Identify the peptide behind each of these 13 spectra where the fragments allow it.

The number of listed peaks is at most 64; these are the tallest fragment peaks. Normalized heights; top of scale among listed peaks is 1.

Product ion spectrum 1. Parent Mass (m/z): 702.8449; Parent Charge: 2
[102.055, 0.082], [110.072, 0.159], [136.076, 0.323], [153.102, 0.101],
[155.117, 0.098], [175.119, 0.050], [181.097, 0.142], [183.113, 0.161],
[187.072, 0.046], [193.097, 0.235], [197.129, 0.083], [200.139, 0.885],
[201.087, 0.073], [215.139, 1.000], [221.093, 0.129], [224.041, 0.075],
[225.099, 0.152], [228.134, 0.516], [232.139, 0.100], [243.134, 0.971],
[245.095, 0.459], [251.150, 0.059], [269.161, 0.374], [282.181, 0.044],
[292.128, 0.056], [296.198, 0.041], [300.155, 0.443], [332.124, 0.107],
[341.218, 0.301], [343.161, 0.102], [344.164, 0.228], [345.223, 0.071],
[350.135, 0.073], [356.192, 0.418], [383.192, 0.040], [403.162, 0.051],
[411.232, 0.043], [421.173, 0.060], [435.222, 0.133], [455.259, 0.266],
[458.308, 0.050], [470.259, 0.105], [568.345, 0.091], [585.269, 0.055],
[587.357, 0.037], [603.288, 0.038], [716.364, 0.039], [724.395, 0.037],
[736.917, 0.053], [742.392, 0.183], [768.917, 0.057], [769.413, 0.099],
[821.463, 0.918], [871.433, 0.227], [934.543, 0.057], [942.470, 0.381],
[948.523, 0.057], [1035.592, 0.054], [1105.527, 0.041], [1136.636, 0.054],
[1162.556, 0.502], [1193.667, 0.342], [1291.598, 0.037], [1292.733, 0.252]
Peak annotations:
mz,ion
269.161,y(2) +HL
356.192,y(3) +S
455.259,y(4) +V
568.345,y(5) +I
742.392,y(6) +C[+71.0371]
871.433,y(7) +E
942.470,y(8) +A
1105.527,y(9) +Y
1162.556,y(10) +G
1291.598,y(11) +E
243.134,b(2) +LE
300.155,b(3) +G
251.150,y(2)-H2O
215.139,a(2)
187.072,EG internal
193.097,GY-CO internal
201.087,AE internal
221.093,GY internal
225.099,SH internal
292.128,GYA internal
332.124,EGY-H2O internal
350.135,EGY internal
421.173,EGYA internal
102.055,imm. E
110.072,imm. H
136.076,imm. Y
Best candidate: LEGYAEC[+71.0371]IVSHL
Reliability: good
Other contenders: none close
Measured neutral mass: 1403.675 Da

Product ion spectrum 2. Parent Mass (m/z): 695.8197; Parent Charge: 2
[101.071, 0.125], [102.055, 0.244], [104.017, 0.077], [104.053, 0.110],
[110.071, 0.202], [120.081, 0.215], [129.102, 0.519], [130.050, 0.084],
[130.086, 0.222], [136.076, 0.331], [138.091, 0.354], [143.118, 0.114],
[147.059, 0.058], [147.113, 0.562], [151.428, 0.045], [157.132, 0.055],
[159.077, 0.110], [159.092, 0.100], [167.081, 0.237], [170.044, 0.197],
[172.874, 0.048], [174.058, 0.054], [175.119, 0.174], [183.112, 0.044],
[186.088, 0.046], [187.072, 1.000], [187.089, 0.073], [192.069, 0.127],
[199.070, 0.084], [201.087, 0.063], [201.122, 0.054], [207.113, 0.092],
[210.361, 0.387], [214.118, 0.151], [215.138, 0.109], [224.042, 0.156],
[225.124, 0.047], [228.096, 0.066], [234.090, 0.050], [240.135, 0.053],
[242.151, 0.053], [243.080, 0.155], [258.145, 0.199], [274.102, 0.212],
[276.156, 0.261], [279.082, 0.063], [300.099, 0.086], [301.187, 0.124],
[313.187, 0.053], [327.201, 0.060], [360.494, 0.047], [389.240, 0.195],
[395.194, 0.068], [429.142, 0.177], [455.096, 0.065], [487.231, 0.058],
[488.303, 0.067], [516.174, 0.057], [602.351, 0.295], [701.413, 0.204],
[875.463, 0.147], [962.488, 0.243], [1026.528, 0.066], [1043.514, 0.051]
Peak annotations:
mz,ion
147.113,y(1) +K
276.156,y(2) +E
389.240,y(3) +I
488.303,y(4) +V
602.351,y(5) +N
701.413,y(6) +V
875.463,y(7) +C[+71.0371]
962.488,y(8) +S
243.080,b(2) +[-17.0265]-QM
300.099,b(3) +G
429.142,b(4) +E
516.174,b(5) +S
129.102,y(1)-H2O
130.086,y(1)-NH3
258.145,y(2)-H2O
274.102,GES internal
313.187,VNV internal
327.201,NVI internal
487.231,C[+71.0371]VNV internal
101.071,imm. Q
102.055,imm. E
104.053,imm. M
Best candidate: [-17.0265]-QMGESC[+71.0371]VNVIEK
Reliability: good
Other contenders: none close
Measured neutral mass: 1389.625 Da

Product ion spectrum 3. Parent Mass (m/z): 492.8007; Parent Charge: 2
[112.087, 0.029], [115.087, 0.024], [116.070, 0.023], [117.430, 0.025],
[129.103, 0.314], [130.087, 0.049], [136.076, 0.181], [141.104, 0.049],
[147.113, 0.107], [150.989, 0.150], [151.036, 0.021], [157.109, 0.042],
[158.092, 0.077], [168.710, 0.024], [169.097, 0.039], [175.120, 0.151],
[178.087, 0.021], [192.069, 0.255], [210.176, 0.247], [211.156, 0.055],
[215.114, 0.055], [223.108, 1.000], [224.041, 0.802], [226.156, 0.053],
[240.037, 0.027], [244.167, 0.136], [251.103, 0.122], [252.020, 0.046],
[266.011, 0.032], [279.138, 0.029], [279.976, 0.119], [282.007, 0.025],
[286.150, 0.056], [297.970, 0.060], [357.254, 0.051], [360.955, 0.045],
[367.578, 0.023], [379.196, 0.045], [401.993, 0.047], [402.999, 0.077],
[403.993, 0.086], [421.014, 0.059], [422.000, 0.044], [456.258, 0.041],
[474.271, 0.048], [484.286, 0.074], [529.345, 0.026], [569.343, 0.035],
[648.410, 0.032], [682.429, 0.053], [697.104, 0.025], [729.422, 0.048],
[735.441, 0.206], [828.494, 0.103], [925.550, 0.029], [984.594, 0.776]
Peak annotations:
mz,ion
175.120,y(1) +R
529.345,y(5)
729.422,y(7) +AE
828.494,y(8) +V
456.258,b(4)
569.343,b(5) +I
682.429,b(6) +L
157.109,y(1)-H2O
158.092,y(1)-NH3
215.114,y(2)-NH3
286.150,y(3)-NH3
735.441,b(7)-H2O
484.286,prec-NH3^2+
984.594,prec
112.087,imm. R-NH3
Best candidate: RVAEILAGR
Reliability: good
Other contenders: none close
Bonds covered: 6 of 8; Measured neutral mass: 983.587 Da

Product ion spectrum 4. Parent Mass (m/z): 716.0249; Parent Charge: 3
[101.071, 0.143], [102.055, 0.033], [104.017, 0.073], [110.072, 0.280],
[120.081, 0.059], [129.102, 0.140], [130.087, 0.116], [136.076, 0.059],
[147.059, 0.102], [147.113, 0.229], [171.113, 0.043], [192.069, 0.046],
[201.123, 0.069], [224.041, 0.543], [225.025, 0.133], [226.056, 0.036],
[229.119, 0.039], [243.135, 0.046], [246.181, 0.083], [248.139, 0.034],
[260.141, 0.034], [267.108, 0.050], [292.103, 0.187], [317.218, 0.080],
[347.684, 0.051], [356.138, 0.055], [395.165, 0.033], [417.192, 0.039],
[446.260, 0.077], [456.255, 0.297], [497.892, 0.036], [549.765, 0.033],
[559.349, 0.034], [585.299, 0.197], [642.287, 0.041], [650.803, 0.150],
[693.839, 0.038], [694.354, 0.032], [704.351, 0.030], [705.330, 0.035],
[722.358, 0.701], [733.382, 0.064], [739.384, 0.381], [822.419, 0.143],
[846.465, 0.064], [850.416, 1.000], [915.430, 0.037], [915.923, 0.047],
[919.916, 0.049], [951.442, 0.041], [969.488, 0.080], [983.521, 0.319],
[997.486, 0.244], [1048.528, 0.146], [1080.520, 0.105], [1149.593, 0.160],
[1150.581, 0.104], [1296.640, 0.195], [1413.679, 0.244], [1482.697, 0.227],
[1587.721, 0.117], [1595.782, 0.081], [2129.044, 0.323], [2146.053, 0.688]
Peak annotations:
mz,ion
147.113,y(1) +K
246.181,y(2) +V
317.218,y(3) +A
446.260,y(4) +E
559.349,y(5) +I
733.382,y(6) +C[+71.0371]
846.465,y(7) +L
1048.528,y(9) +SD
1149.593,y(10) +T
1296.640,y(11) +F
456.255,b(4)
585.299,b(5) +E
722.358,b(6) +H
850.416,b(7) +Q
997.486,b(8) +F
549.765,b(9)^2+ +T
650.803,b(11)^2+ +SD
1413.679,b(12) +L
1587.721,b(13) +C[+71.0371]
915.430,b(15)^2+ +IE
129.102,y(1)-H2O
130.087,y(1)-NH3
704.351,b(6)-H2O
705.330,b(6)-NH3
417.192,b(7)-NH3^2+
1080.520,b(9)-H2O
642.287,b(11)-NH3^2+
822.419,a(7)
969.488,a(8)
2146.053,prec
171.113,AV internal
201.123,DL-CO internal
229.119,DL internal
243.135,IE internal
267.108,EH internal
395.165,EHQ internal
101.071,imm. Q
102.055,imm. E
110.072,imm. H
120.081,imm. F
Best candidate: RIADEHQFTSDLC[+71.0371]IEAVK
Reliability: good
Other contenders: none close
Measured neutral mass: 2145.053 Da

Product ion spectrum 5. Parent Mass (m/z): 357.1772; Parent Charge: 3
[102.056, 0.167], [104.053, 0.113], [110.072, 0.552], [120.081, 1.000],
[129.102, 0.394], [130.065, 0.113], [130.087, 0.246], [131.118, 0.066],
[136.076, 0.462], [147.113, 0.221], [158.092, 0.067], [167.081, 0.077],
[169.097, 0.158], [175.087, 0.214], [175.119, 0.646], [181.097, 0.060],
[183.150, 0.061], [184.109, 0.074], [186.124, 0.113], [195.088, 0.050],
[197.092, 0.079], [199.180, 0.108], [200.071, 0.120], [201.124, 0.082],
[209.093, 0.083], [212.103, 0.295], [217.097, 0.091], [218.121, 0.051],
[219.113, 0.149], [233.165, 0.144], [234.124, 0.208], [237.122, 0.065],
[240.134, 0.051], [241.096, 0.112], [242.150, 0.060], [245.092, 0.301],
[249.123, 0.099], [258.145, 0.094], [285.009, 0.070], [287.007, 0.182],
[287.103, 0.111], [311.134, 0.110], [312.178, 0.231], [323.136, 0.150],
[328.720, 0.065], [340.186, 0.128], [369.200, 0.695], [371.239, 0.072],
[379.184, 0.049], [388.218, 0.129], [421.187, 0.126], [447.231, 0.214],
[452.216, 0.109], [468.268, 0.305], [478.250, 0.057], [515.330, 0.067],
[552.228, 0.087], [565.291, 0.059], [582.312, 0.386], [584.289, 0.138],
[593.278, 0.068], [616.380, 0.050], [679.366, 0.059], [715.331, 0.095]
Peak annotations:
mz,ion
175.119,y(1) +R
312.178,y(2) +H
369.200,y(3) +G
468.268,y(4) +V
582.312,y(5) +N
679.366,y(6) +P
340.186,y(6)^2+
158.092,y(1)-NH3
245.092,b(2)-NH3
234.124,a(2)
184.109,PN-CO internal
195.088,GH internal
212.103,PN internal
102.056,imm. E
110.072,imm. H
120.081,imm. F
Best candidate: NFEPNVGHR
Reliability: firm
Other contenders: none close
Bonds covered: 6 of 8; Measured neutral mass: 1068.510 Da

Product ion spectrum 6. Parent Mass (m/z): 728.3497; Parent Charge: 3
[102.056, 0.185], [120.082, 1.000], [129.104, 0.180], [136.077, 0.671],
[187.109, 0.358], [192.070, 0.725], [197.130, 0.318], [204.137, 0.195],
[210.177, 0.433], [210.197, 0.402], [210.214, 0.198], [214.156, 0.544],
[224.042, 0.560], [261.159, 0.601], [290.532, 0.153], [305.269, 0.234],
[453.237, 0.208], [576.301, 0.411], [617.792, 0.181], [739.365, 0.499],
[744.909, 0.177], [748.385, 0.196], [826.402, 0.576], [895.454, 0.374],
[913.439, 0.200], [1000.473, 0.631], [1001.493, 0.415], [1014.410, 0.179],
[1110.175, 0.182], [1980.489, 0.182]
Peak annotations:
mz,ion
913.439,y(7)
261.159,b(2) +LF
129.104,y(1)-H2O
102.056,imm. E
120.082,imm. F
136.077,imm. Y
Best candidate: LFTSEDPFYIGYTYQPNK
Reliability: tentative
Other contenders: none close
Measured neutral mass: 2182.027 Da

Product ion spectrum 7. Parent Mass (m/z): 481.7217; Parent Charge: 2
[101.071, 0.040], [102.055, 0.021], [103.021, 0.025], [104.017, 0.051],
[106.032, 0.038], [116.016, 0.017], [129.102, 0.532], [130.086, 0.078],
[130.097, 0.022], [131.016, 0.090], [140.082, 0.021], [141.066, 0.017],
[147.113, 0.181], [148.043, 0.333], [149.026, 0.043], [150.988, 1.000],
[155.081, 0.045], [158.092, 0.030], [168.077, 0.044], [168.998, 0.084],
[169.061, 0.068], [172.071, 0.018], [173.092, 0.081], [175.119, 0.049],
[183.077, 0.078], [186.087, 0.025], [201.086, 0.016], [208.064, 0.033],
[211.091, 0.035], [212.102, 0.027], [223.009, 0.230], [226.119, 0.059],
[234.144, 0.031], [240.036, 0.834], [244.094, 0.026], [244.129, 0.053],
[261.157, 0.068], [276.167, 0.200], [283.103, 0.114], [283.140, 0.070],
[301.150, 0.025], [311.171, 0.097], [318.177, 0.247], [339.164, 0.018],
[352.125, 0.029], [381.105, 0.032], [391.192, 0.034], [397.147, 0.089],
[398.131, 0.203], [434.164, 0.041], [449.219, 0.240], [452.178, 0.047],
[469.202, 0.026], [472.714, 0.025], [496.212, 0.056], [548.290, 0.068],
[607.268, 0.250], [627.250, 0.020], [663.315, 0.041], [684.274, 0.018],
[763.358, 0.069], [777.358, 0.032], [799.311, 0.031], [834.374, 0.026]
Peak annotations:
mz,ion
147.113,y(1) +K
261.157,y(2) +N
318.177,y(3) +G
449.219,y(4) +M
548.290,y(5) +V
663.315,y(6) +D
777.358,y(7) +N
834.374,y(8) +G
186.087,b(2) +QG
129.102,y(1)-H2O
130.086,y(1)-NH3
244.129,y(2)-NH3
301.150,y(3)-NH3
168.077,b(2)-H2O
169.061,b(2)-NH3
283.103,b(3)-NH3
397.147,b(4)-H2O
398.131,b(4)-NH3
496.212,b(5)-H2O
627.250,b(6)-H2O
684.274,b(7)-H2O
799.311,b(8)-NH3
101.071,a(1)
158.092,a(2)
472.714,prec-H2O^2+
Best candidate: QGNDVMGNK
Reliability: firm
Other contenders: none close
Bonds covered: 8 of 8; Measured neutral mass: 961.429 Da

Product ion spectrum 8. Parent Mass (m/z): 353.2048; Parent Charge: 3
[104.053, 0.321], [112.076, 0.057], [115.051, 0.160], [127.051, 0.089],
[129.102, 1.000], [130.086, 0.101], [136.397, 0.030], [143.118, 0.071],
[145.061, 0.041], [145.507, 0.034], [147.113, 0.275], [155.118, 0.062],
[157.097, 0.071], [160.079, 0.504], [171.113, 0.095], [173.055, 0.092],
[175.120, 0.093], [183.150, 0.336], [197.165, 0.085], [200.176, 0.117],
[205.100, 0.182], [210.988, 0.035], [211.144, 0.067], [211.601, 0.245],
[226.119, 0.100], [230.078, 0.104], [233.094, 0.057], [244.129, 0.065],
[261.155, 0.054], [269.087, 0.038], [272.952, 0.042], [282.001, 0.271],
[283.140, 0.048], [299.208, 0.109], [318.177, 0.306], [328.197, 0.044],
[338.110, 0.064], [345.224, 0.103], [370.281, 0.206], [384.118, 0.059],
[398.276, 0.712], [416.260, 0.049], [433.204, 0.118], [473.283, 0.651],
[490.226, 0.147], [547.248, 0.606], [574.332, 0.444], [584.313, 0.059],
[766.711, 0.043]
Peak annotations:
mz,ion
147.113,y(1) +K
261.155,y(2) +N
318.177,y(3) +G
433.204,y(4) +D
490.226,y(5) +G
547.248,y(6) +G
299.208,b(3) +KVA
398.276,b(4) +V
129.102,y(1)-H2O
130.086,y(1)-NH3
244.129,y(2)-NH3
211.144,b(2)-NH3
200.176,a(2)
370.281,a(4)
230.078,GGD internal
Best candidate: KVAVLGGDGNK
Reliability: firm
Other contenders: none close
Bonds covered: 8 of 10; Measured neutral mass: 1056.593 Da

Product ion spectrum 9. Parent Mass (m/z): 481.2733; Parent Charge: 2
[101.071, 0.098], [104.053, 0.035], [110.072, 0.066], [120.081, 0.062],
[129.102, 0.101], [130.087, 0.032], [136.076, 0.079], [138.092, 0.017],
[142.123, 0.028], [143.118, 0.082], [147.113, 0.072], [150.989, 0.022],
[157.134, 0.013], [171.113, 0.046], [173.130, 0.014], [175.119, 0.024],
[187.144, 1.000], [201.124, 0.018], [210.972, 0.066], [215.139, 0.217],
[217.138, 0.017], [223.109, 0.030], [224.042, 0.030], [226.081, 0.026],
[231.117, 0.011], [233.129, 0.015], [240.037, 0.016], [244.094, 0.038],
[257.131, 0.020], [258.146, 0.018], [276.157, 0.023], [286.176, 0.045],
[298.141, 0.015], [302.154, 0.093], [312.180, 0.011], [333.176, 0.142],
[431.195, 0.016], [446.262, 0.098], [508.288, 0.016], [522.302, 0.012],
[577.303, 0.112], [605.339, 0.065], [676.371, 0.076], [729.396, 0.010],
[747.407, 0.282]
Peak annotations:
mz,ion
147.113,y(1) +K
276.157,y(2) +E
333.176,y(3) +G
446.262,y(4) +I
577.303,y(5) +M
676.371,y(6) +V
747.407,y(7) +A
215.139,b(2) +TL
286.176,b(3) +A
129.102,y(1)-H2O
130.087,y(1)-NH3
258.146,y(2)-H2O
729.396,y(7)-H2O
187.144,a(2)
143.118,AV-CO internal
171.113,AV internal
231.117,VM internal
302.154,AVM internal
431.195,MIGE internal
104.053,imm. M
Best candidate: TLAVMIGEK
Reliability: firm
Other contenders: none close
Bonds covered: 7 of 8; Measured neutral mass: 960.532 Da

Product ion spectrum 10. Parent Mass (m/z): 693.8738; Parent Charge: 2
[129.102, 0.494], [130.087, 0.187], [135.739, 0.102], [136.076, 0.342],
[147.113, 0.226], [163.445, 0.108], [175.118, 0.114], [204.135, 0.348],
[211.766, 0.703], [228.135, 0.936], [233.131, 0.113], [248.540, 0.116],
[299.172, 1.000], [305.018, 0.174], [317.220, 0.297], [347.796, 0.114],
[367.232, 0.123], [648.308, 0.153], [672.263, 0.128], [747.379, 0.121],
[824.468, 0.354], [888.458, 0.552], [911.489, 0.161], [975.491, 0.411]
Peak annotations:
mz,ion
175.118,y(1) +R
888.458,y(7)
975.491,y(8) +S
228.135,b(2) +LN
299.172,b(3) +A
911.489,y(8)-CH4SO
Best candidate: LNALSPLQVM(+15.99)ER
Reliability: good
Other contenders: none close
Bonds covered: 5 of 11; Measured neutral mass: 1385.733 Da

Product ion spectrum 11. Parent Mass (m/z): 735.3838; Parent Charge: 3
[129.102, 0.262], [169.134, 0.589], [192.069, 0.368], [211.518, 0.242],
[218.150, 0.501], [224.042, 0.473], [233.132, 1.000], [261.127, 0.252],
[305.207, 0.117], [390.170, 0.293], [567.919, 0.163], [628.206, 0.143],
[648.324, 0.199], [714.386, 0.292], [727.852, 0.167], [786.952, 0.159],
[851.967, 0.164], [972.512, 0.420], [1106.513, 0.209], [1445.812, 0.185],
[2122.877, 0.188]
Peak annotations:
mz,ion
218.150,y(2) +AK
648.324,y(6)
1106.513,y(10)
972.512,y(17)^2+
261.127,b(2) +M(+15.99)I
390.170,b(3) +E
129.102,y(1)-H2O
233.132,a(2)
Best candidate: M(+15.99)IEIEKPKIETVEISDDAK
Reliability: good
Other contenders: none close
Bonds covered: 5 of 18; Measured neutral mass: 2203.130 Da

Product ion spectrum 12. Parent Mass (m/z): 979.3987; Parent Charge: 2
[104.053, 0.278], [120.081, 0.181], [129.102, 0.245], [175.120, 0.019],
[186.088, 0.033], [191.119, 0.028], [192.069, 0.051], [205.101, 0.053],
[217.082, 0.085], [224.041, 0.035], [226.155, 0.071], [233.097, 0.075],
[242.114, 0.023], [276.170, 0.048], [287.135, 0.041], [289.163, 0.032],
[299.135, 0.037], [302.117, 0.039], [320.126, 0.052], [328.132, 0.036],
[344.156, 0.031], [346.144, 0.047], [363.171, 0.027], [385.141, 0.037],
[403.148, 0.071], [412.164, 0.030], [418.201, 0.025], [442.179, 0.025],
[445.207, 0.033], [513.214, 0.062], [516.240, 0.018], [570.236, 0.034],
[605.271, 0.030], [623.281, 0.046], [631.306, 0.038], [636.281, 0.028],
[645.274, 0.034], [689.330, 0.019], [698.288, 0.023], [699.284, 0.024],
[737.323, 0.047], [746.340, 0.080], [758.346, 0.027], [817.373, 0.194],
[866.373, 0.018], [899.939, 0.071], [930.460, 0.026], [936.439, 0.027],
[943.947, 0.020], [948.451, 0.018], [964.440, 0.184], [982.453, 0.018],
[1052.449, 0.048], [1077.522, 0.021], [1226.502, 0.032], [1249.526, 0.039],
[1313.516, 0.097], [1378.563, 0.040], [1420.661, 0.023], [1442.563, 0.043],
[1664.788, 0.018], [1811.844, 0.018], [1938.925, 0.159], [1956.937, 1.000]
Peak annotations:
mz,ion
175.120,y(1) +R
289.163,y(3) +GG
418.201,y(4) +E
636.281,y(6) +AM[+15.9949]
737.323,y(7) +T
866.373,y(8) +E
1052.449,y(9) +W
1226.502,y(10) +C[+71.0371]
1313.516,y(11) +S
1442.563,y(12) +E
217.082,b(2) +SE
403.148,b(4) +AD
516.240,b(5) +L
645.274,b(6) +E
1249.526,y(11)-CH4SO
385.141,b(4)-H2O
302.117,TAM[+15.9949]-H2O internal
320.126,TAM[+15.9949] internal
104.053,imm. M
Best candidate: SEADLESC[+71.0371]WETAM[+15.9949]EGGR
Reliability: good
Other contenders: none close
Measured neutral mass: 1956.783 Da

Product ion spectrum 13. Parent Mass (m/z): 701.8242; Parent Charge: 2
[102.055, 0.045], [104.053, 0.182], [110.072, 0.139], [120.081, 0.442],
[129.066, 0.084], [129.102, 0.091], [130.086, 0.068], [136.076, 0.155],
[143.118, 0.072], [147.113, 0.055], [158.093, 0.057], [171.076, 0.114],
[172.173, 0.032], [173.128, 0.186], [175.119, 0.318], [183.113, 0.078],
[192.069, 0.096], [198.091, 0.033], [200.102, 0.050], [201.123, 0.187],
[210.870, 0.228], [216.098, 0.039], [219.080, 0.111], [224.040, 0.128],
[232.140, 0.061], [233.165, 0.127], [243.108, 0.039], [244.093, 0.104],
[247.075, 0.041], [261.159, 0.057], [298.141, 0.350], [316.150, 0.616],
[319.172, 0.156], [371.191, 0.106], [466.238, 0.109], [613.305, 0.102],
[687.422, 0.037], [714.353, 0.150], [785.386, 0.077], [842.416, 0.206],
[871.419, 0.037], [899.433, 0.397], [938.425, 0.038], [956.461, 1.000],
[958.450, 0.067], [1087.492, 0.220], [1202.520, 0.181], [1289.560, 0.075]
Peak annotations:
mz,ion
175.119,y(1) +R
232.140,y(2) +G
319.172,y(3) +S
466.238,y(4) +F
613.305,y(5) +F
714.353,y(6) +T
785.386,y(7) +A
842.416,y(8) +G
899.433,y(9) +G
956.461,y(10) +G
1087.492,y(11) +M
1202.520,y(12) +D
1289.560,y(13) +S
201.123,b(2) +LS
316.150,b(3) +D
158.093,y(1)-NH3
183.113,b(2)-H2O
298.141,b(3)-H2O
173.128,a(2)
129.066,GA internal
219.080,DM-CO internal
243.108,GGGA internal
247.075,DM internal
104.053,imm. M
120.081,imm. F
Best candidate: LSDMGGGATFFSGR
Reliability: firm
Other contenders: none close
Bonds covered: 13 of 13; Measured neutral mass: 1401.634 Da

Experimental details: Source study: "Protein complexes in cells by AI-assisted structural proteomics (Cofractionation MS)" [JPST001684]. In terms of species, the sample is from Bacillus subtilis subsp. subtilis str. 168. The protein sample was treated with trypsin for digestion. Analysis was carried out on Q Exactive.